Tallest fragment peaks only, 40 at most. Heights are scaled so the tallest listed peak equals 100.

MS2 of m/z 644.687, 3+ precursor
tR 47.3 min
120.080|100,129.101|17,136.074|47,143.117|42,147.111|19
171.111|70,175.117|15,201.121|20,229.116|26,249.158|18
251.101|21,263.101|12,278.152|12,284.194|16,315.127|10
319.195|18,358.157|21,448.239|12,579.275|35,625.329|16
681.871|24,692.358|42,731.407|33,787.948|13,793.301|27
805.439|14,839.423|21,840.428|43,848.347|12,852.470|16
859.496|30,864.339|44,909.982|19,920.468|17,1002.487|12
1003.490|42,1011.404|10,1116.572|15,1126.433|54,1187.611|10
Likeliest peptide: IDEIVIFNSLGSEAIRR, fairly high, 90%
Elemental formula: C85H142N24O27
Backbone bonds with an ion: 7 of 16
Observed mass: 1931.039 Da
Order not shown by the fragments: I4-V5, F7-G11, S12-R16
Annotated peaks:
- y1, 175.117
- y6, 731.407
- y11(2+), 625.329
- y12(2+), 681.871
- y14(2+), 787.948
- y15(2+), 852.470
- y16(2+), 909.982
- b2, 229.116
- b3, 358.157
- a2, 201.121
- imm. F, 120.080
Probably mixed in: DYGRGDEAFDIIMETAK, charge 3, m/z 644.30; its peaks: y1 147.111, y3 319.195, y4 448.239, y5 579.275, y6 692.358, b7 793.301, y7 805.439, b8 864.339, y8 920.468, b9 1011.404, b10 1126.433

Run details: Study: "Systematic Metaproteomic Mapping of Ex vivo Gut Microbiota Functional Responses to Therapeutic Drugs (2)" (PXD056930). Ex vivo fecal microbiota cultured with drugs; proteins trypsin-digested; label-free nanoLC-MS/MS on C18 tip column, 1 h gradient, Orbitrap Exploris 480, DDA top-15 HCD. Sample details: organism: human gut metagenome; material: feces (ex vivo cultured gut microbiota). The peptides come from proteins digested with trypsin. Spectra from Orbitrap Exploris 480, fragmentation method HCD.